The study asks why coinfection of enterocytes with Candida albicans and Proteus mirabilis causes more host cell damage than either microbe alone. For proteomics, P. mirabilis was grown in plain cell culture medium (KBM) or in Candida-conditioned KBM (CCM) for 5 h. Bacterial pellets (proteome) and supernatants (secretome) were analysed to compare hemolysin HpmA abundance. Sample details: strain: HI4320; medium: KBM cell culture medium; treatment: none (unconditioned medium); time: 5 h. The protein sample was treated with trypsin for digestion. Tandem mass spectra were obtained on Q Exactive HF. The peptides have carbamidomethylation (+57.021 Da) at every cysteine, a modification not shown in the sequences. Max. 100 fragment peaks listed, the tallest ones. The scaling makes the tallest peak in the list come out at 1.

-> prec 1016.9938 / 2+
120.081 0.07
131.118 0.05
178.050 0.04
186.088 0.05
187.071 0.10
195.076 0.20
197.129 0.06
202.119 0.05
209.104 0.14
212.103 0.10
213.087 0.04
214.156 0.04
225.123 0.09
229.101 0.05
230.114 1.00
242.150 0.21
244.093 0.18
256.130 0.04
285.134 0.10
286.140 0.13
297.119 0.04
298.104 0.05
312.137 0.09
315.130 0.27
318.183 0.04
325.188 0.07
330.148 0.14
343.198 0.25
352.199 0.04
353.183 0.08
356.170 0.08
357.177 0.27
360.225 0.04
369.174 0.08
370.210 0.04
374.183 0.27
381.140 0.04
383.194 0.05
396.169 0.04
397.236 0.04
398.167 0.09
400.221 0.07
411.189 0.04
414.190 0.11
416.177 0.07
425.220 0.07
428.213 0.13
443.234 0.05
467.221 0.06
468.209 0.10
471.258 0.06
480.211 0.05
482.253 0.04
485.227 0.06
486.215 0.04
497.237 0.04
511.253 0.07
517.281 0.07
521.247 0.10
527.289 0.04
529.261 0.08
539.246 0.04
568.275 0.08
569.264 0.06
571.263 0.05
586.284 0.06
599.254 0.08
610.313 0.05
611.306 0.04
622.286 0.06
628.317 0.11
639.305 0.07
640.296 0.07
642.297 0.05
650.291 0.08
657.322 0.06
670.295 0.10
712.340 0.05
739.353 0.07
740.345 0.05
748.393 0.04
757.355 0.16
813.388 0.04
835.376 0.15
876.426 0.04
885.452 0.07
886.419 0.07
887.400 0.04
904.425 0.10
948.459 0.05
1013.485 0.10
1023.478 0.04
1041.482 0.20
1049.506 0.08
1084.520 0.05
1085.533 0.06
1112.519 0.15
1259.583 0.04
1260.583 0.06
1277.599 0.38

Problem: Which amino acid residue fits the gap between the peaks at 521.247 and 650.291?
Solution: Observed difference: 129.044. Matching residue: glutamate (E). Residue mass: 129.043.

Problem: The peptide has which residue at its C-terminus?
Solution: Phenylalanine (F).

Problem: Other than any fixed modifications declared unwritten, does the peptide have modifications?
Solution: Nope.

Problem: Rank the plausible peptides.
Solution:
1. TQLQDAVPMTLGQEFHAF (confident, 99%)

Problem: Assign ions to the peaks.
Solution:
120.081,imm F
202.119,a2
212.103,b2-H2O
213.087,b2-NH3
230.114,b2
286.140,internal-DAV
312.137,internal-PMT-H2O
315.130,internal-QDA
325.188,b3-H2O
330.148,internal-PMT
343.198,b3
356.170,y3-H2O
357.177,internal-LQD
370.210,internal-QLQ
374.183,y3
383.194,internal-DAVP
400.221,internal-TLGQ
428.213,internal-LQDA
443.234,internal-PMTL
471.258,b4
521.247,y4
568.275,b5-H2O
586.284,b5
628.317,internal-PMTLGQ
639.305,y11++
640.296,b6-NH3
650.291,y5
657.322,b6
835.376,y7
948.459,y8
1049.506,y9
1085.533,b10
1259.583,y11-H2O
1260.583,y11-NH3
1277.599,y11

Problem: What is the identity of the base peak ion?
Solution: The m/z 230.114 peak is b2, meaning the first 2 residues (TQ), charge 1+.

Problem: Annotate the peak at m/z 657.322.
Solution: At m/z 657.322: b6, corresponding to the first 6 residues (TQLQDA), charge 1+.